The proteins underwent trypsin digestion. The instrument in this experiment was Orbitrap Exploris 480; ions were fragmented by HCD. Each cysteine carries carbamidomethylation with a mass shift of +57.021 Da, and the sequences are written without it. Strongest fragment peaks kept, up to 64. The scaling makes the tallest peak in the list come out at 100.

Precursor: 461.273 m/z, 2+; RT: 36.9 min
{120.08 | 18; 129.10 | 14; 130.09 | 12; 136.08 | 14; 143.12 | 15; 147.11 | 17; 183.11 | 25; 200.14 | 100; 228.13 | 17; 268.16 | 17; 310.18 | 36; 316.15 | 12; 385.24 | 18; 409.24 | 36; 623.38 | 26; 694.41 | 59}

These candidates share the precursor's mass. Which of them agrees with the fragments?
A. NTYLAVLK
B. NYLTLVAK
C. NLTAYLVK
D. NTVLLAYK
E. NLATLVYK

E
b and y ions matched to peaks: 1 for A, 1 for B, 3 for C, 2 for D and 6 for E.

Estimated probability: 0.99
Peak identities: y1-18 129.10; y1-17 130.09; imm. Y 136.08; y1 147.11; a2 200.14; b2 228.13; y2 310.18; ATLV internal 385.24; y3 409.24; y5 623.38; y6 694.41